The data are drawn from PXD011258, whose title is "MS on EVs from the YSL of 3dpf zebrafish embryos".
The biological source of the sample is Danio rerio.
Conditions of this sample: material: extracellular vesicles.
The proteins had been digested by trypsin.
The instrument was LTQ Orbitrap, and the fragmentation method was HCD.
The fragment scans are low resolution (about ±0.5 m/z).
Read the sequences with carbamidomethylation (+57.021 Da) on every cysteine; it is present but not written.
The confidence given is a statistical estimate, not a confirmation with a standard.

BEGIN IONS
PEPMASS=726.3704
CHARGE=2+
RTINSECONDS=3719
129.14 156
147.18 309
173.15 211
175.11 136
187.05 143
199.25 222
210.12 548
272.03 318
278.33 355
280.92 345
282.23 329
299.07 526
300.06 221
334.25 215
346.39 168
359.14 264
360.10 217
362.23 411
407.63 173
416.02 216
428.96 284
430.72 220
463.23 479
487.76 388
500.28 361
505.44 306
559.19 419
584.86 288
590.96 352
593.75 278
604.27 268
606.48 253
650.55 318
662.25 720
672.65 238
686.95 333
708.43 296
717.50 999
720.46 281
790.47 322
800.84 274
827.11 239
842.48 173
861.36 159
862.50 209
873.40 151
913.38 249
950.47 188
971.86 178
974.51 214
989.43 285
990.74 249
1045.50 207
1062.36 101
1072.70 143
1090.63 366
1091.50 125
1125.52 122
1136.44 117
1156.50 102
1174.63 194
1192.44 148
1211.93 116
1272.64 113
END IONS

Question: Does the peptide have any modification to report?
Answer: Yes, record cyclisation to pyroglutamate on the N-terminus.

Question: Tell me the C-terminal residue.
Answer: Residue: lysine (K).

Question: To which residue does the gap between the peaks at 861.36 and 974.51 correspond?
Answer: The spacing of 113.15 matches leucine or isoleucine (L/I), whose residue mass is 113.08.

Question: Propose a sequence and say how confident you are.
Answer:
* [Gln->pyro-Glu]-QLHTAQAQLAEMK [99%]

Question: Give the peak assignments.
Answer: y1 (147.18), y2 (278.33), y7 (790.47), y9 (989.43), y10 (1090.63), b3 (362.23), b4 (463.23), b6 (662.25), b8 (861.36), b9 (974.51), b9++ (487.76), b10 (1045.50), b11 (1174.63), y1-H2O (129.14), a3 (334.25), precursor-H2O++ (717.50), y10 13C (1091.50)

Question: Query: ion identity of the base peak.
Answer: The ion precursor-H2O++ gives the peak at m/z 717.50; it corresponds to the whole peptide after loss of water.

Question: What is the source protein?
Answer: Myosin-9a isoform X1 (myh9a, A0A8M2BD16), residues 1362 to 1374.

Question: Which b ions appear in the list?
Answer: b3, b4, b6, b8, b9, b10 and b11.

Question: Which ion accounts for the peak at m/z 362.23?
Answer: Identity of m/z 362.23: b3 - the first 3 residues (QLH), charge 1+.